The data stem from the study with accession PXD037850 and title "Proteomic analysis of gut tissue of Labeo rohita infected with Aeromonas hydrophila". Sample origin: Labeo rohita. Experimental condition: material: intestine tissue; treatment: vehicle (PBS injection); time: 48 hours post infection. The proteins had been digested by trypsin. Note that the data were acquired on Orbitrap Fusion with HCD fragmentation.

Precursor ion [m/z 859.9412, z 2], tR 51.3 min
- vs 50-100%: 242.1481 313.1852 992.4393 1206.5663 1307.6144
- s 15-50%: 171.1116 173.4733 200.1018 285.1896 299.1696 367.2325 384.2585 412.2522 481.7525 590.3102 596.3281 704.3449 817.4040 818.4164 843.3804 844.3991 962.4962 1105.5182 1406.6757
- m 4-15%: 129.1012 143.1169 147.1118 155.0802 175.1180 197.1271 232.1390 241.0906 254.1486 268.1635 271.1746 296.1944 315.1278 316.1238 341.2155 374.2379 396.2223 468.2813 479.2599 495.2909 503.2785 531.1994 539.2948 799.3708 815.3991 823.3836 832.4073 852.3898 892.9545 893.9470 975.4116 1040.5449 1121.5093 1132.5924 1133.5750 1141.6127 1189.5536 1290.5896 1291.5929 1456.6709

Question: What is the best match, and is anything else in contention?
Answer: {"LGAAVTTIC[Carbamidomethyl]QNSENIK": 0.99}

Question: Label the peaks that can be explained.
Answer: 147.11 -> y1; 374.24 -> y3; 503.28 -> y4; 590.31 -> y5; 704.34 -> y6; 832.41 -> y7; 992.44 -> y8; 1105.52 -> y9; 1206.57 -> y10; 1307.61 -> y11; 1406.68 -> y12; 171.11 -> b2; 242.15 -> b3; 313.19 -> b4; 412.25 -> b5; 129.10 -> y1-H2O; 975.41 -> y8-NH3; 1290.59 -> y11-NH3; 495.29 -> b6-H2O; 143.12 -> a2; 285.19 -> a4; 384.26 -> a5; 200.10 -> internal GAA; 299.17 -> internal GAAV; 1291.59 -> y11-NH3 13C